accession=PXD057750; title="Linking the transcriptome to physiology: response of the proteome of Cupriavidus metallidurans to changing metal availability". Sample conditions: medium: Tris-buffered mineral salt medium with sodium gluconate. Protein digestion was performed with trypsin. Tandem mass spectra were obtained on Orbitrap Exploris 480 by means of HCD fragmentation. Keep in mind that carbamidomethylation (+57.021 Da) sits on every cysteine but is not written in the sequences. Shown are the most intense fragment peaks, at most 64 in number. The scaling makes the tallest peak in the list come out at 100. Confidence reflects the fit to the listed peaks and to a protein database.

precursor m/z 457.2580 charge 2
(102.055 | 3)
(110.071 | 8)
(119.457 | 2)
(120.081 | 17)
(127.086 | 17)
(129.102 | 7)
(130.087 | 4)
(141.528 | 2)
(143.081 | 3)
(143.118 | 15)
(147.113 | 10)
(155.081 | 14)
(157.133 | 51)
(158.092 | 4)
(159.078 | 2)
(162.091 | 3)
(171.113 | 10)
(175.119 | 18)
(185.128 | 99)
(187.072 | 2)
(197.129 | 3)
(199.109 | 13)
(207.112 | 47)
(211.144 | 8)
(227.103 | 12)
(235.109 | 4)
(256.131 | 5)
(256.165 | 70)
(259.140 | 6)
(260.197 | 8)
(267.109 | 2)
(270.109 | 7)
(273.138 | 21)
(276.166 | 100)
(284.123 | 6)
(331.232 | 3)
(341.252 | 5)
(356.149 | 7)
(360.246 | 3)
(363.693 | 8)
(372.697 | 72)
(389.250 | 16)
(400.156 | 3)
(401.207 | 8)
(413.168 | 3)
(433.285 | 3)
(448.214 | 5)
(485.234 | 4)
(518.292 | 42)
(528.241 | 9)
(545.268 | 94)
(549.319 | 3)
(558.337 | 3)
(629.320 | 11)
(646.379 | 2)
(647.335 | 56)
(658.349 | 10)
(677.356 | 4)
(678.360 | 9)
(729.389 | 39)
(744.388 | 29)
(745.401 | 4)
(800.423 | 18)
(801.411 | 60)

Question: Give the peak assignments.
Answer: {"internal PG-CO": 127.086, "internal AA": 143.081, "internal PG": 155.081, "a2": 157.133, "y1-NH3": 158.092, "y1": 175.119, "b2": 185.128, "internal LP": 211.144, "b3": 256.165, "y2-NH3": 259.140, "internal PGD": 270.109, "y5^2": 273.138, "y2": 276.166, "y4": 448.214, "y5-NH3": 528.241, "y5": 545.268, "y6": 658.349, "y7": 729.389, "y8": 800.423}

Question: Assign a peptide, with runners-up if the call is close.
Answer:
- LAALPGDTR, 99%
Probable second peptide in the scan: LGPEEITR, 2+, precursor 457.75. Ions: b2 171.113, y3 389.250, y4 518.292, y5 647.335, y6 744.388, y7 801.411